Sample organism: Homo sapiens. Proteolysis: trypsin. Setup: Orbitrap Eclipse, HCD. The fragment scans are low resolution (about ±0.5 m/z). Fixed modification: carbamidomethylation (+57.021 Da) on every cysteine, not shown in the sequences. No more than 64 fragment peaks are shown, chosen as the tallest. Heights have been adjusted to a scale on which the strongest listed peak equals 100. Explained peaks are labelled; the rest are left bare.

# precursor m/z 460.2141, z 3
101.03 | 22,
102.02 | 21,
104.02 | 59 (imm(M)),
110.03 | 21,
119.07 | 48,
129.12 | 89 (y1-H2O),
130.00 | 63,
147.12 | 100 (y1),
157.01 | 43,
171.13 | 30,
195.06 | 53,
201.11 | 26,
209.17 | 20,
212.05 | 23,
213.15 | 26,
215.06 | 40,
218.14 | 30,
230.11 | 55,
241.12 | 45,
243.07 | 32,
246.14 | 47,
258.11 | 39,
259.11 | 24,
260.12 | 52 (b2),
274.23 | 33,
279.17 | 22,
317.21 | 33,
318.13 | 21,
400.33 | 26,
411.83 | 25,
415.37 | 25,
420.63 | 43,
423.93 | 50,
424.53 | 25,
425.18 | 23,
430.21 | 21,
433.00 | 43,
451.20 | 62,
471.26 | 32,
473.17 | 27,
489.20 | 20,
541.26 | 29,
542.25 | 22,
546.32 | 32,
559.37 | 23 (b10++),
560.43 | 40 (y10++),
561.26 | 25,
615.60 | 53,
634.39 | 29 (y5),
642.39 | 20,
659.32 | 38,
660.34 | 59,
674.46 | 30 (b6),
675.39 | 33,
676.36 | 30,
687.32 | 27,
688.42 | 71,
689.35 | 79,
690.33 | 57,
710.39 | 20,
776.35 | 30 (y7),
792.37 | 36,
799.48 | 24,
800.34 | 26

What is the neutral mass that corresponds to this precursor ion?
Neutral mass: 1377.620 Da; formula: (m/z − 1.00728) × 3.

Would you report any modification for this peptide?
No modifications to list.

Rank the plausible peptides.
1. MQVDEAASREDK [99%]

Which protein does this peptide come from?
HIRA-interacting protein 3 (HIRIP3, Q9BW71), residues 61 to 72.

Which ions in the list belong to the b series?
b2, b6 and b10.

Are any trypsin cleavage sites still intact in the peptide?
missed=1; after R9.

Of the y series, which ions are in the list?
y1, y5, y7 and y10.